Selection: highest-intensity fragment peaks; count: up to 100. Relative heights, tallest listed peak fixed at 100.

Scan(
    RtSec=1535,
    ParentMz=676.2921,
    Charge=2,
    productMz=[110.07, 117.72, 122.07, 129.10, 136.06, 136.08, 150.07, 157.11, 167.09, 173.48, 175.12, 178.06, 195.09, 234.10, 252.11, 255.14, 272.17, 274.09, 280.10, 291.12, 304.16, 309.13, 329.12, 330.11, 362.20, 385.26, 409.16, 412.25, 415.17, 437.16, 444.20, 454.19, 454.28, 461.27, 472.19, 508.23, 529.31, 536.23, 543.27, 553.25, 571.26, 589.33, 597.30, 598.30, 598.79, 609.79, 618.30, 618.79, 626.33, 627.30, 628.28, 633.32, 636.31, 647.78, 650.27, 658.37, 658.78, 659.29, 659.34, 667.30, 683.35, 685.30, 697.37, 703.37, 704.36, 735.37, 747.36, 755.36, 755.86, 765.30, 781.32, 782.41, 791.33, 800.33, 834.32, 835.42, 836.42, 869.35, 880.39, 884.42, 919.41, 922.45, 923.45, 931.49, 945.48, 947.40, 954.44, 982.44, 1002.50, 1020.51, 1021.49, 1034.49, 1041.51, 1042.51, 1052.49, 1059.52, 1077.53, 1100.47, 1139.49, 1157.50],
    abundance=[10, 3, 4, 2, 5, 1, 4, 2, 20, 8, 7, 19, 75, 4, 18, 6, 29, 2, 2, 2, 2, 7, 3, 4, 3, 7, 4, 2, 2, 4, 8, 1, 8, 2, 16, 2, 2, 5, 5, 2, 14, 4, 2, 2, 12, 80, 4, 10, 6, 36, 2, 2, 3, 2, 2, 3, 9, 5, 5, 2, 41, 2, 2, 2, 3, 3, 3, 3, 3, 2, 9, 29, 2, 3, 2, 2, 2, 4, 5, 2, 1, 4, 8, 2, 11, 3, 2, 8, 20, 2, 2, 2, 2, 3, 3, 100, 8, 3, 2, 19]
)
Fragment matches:
175.12: y1 +R
272.17: y2 +P
385.26: y3 +I
781.32: y7
880.39: y8 +V
1100.47: y10 +GY
1157.50: y11 +G
647.78: y12++ +H
195.09: b2 +GH
252.11: b3 +G
309.13: b4 +G
472.19: b5 +Y
571.26: b6 +V
628.28: b7 +G
685.30: b8 +G
800.33: b9 +D
157.11: y1-H2O
255.14: y2-NH3
454.28: y4-H3PO4
626.33: y6-H3PO4
683.35: y7-H3PO4
782.41: y8-H3PO4
945.48: y9-H3PO4
1002.50: y10-H3PO4
1059.52: y11-H3PO4
1139.49: y11-H2O
598.79: y12-H3PO4++
234.10: b3-H2O
291.12: b4-H2O
454.19: b5-H2O
553.25: b6-H2O
869.35: b10-H3PO4
982.44: b11-H3PO4
167.09: a2
444.20: a5
543.27: a6
627.30: precursor-H3PO4++
415.17: HGGY internal
110.07: imm H
136.08: imm Y
Best candidate: GHGGYVGGDS[+79.9663]IPR
Estimated probability: 99%
Elemental formula: C54H83N18O21P
Calculated monoisotopic mass: 1350.5718 Da
Bond coverage: 12 of 12
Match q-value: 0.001
Protein: 1,4-dihydroxy-2-naphthoyl-CoA synthase (menB, T0C8I5)
Protein's organism: Alicyclobacillus acidoterrestris
Measured neutral mass: 1350.570 Da
Residues whose order the peaks leave open: none

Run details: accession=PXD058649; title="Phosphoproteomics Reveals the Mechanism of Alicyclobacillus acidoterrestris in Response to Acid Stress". Sampled organism(s): Alicyclobacillus acidoterrestris. The study asks how the juice-spoilage bacterium Alicyclobacillus acidoterrestris responds to acid stress at the level of protein phosphorylation. Log-phase cells were moved into medium at pH 2.0, 2.5, 3.0 or 4.0 (control) for 20 or 60 minutes and analysed by quantitative phosphoproteomics. Recorded for this sample: material: cells; medium: AAM medium. Protein cleavage by trypsin. Measured on Q Exactive HF (HCD).